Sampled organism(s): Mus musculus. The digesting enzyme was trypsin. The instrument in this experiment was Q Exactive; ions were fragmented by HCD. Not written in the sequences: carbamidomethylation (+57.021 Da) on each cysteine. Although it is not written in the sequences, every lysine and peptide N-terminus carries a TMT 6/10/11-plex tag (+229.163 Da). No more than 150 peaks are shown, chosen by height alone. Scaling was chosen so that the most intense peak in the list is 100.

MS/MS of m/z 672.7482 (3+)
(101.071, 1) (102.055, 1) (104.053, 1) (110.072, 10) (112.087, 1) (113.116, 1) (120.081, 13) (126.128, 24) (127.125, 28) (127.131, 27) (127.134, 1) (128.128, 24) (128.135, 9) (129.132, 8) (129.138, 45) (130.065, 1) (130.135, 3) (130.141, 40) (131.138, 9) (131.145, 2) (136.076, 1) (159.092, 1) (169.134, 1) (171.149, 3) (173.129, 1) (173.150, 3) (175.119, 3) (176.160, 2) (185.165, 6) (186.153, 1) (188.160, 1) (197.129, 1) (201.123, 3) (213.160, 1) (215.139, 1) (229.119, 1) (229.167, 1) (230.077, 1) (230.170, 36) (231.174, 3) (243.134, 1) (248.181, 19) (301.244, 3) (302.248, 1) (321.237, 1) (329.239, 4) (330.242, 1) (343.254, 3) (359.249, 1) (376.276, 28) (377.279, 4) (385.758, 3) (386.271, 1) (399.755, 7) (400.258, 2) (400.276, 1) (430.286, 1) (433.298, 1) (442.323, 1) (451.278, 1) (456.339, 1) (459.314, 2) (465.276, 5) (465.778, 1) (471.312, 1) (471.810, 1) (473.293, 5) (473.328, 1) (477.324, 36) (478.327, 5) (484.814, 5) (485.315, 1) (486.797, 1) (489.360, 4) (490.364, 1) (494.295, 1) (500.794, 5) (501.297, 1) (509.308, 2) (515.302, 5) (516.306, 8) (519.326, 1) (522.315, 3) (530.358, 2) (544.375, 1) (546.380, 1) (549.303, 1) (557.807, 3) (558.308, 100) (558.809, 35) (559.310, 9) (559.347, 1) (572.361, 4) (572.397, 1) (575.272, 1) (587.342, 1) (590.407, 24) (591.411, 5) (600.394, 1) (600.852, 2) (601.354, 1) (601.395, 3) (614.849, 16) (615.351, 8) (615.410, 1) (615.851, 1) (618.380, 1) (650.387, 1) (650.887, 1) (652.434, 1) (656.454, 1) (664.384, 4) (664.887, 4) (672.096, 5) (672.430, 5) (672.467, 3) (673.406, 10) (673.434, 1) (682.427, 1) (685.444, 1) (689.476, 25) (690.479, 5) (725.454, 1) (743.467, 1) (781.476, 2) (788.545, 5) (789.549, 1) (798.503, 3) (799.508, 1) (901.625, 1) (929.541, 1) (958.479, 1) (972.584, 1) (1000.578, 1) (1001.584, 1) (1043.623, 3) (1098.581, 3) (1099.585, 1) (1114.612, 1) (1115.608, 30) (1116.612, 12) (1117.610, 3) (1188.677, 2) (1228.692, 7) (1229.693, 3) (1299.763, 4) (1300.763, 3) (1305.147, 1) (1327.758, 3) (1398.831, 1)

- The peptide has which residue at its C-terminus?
  K, that is, lysine.

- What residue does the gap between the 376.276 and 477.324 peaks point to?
  For a gap of 101.048, the match is threonine (T), with residue mass 101.048.

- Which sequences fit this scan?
  RGIIEMADLVVITK - almost certain, 99%

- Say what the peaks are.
  102.055 = immonium E, 104.053 = immonium M, 112.087 = immonium R-NH3, 126.128 = reporter ion, 127.125 = reporter ion, 127.131 = reporter ion, 127.134 = reporter ion, 128.128 = reporter ion, 128.135 = reporter ion, 129.132 = reporter ion, 129.138 = reporter ion, 130.135 = reporter ion, 130.141 = reporter ion, 131.138 = reporter ion, 131.145 = reporter ion, 185.165 = LV-CO internal, 197.129 = IT-H2O internal, 201.123 = DL-CO internal, 213.160 = LV internal, 215.139 = IT internal, 229.119 = DL internal, 230.170 = whole tag, 231.174 = whole tag isotope, 243.134 = IE internal, 359.249 = y1-NH3, 376.276 = y1, 377.279 = y1 isotope, 386.271 = b1, 399.755 = b5 2+, 400.258 = b5 2+ isotope, 459.314 = y2-H2O, 465.276 = b6 2+, 465.778 = b6 2+ isotope, 477.324 = y2, 478.327 = y2 isotope, 500.794 = b7 2+, 501.297 = b7 2+ isotope, 549.303 = b8-H2O 2+, 558.308 = b8 2+, 558.809 = b8 2+ isotope, 559.310 = b8 2+ 2nd isotope, 572.397 = y3-H2O, 590.407 = y3, 591.411 = y3 isotope, 614.849 = b9 2+, 615.351 = b9 2+ isotope, 615.851 = b9 2+ 2nd isotope, 652.434 = b4-NH3, 664.384 = b10 2+, 664.887 = b10 2+ isotope, 689.476 = y4, 690.479 = y4 isotope, 781.476 = b5-NH3, 788.545 = y5, 789.549 = y5 isotope, 798.503 = b5, 799.508 = b5 isotope, 901.625 = y6, 929.541 = b6, 972.584 = a7, 1000.578 = b7, 1001.584 = b7 isotope, 1098.581 = b8-NH3, 1099.585 = b8-NH3 isotope, 1115.608 = b8, 1116.612 = b8 isotope, 1117.610 = b8 2nd isotope, 1228.692 = b9, 1229.693 = b9 isotope, 1299.763 = a10, 1300.763 = a10 isotope, 1327.758 = b10

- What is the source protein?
  Methylmalonic aciduria type A homolog, mitochondrial (Mmaa, Q8C7H1), residues 274 to 287.

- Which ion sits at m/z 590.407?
  That's y3 at m/z 590.407, in other words the last 3 residues (ITK), charge 1+.

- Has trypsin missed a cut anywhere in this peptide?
  1 in total, after R1.

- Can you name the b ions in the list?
  b1, b5, b6, b7, b8, b9 and b10.